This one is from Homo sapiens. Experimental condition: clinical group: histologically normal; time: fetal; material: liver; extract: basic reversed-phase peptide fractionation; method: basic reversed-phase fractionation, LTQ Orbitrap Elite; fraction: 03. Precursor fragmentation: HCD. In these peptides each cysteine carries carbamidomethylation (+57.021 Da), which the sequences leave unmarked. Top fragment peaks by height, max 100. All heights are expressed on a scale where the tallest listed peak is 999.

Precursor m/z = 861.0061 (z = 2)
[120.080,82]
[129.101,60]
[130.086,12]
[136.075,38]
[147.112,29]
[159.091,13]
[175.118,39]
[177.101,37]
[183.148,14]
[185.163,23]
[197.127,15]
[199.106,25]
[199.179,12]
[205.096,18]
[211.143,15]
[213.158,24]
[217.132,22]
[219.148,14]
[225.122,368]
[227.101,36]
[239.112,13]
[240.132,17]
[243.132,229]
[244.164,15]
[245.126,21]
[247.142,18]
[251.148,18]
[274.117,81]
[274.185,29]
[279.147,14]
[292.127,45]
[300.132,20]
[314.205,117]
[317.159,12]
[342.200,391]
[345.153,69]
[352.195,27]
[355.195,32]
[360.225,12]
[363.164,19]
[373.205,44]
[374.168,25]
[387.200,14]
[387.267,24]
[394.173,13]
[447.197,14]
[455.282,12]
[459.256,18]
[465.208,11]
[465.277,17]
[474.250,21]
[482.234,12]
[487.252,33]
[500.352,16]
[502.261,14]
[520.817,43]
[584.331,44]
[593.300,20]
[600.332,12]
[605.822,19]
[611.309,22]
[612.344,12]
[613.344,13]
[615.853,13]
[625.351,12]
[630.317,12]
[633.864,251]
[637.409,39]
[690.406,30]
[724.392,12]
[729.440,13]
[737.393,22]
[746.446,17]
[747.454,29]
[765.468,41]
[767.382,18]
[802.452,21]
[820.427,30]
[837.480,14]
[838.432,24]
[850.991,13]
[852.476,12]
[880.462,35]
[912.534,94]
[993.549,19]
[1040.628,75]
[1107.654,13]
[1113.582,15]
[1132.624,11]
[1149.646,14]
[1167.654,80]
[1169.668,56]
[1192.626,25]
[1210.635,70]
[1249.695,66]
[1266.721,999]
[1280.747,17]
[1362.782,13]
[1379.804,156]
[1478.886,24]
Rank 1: (+42.01)-SLVIPEKFQHILRV
Reliability: 0.99
Close rivals: none
Modifications: acetylation on the N-terminus | Intensity explained: 68% | Protein's organism: Homo sapiens | Order not fixed by the main ion series: S1-L2, R13-V14
Assigned peaks:
274.185  y2+
387.267  y3+
500.352  y4+
637.409  y5+
765.468  y6+
912.534  y7+
1040.628  y8+
520.817  y8++
1169.668  y9+
1266.721  y10+
633.864  y10++
1379.804  y11+
690.406  y11++
243.132  b2+
342.200  b3+
455.282  b4+
1249.695  y10-NH3+
625.351  y10-NH3++
1362.782  y11-NH3+
225.122  b2-H2O+
314.205  a3+
183.148  internal IP-CO
185.163  internal LV-CO
199.106  internal PE-CO
211.143  internal IP
213.158  internal LV
227.101  internal PE
251.148  internal HI
355.195  internal PEK
502.261  internal PEKF
630.317  internal PEKFQ
767.382  internal PEKFQH
120.080  immonium F